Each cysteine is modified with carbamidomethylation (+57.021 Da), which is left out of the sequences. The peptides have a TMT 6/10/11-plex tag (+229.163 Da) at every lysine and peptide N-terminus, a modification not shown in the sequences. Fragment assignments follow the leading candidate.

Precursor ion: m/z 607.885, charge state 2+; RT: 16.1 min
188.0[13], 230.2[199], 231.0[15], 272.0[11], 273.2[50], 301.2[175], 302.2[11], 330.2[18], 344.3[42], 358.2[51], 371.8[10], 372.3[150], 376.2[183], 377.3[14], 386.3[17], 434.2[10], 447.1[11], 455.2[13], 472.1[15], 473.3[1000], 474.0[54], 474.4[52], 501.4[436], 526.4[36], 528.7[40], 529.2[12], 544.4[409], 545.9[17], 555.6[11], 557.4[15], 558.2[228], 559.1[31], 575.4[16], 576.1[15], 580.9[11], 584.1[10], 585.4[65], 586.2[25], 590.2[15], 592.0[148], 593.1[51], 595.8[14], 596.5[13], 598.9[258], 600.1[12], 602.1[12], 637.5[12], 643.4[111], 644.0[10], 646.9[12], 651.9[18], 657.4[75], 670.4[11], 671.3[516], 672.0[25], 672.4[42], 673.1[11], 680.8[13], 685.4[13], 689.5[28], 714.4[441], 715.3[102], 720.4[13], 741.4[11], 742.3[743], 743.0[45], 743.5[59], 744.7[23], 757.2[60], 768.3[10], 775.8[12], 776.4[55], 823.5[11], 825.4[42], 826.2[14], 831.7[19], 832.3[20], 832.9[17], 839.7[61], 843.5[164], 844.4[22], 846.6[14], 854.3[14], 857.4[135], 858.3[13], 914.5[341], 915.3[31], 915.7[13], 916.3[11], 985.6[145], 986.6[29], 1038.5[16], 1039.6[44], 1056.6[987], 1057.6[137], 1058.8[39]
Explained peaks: 376.2 [y1], 544.4 [y3], 657.4 [y4], 714.4 [y5], 843.5 [y6], 914.5 [y7], 301.2 [b1], 372.3 [b2], 501.4 [b3], 558.2 [b4], 671.3 [b5], 742.3 [b6], 358.2 [y1-H2O], 526.4 [y3-H2O], 825.4 [y6-H2O], 273.2 [a1], 344.3 [a2], 643.4 [a5], 473.3 [y2 or a3], 598.9 [prec-H2O²⁺], 377.3 [y1+i], 559.1 [b4+i], 715.3 [y5+i], 826.2 [y6-H2O+i], 844.4 [y6+i]
Top hit: AAEGIAPK
Conf.: 0.99
Could also be: -
Mods: only the fixed ones
Share of listed intensity explained: 64%
Bonds covered: 7 of 7
From protein: Aconitate hydratase B (acnB, P36683)
Neutral mass: 1213.755 Da
Stretches of unproven order: none

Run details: This one is from Escherichia coli. Sample details: strain: DH5-alpha; material: cell lysate digest; medium: LB broth. The proteins had been digested by trypsin. The measurements used Orbitrap Fusion as the mass spectrometer and CID for fragmentation. Fragment masses are of low resolution, good to about 0.5 m/z.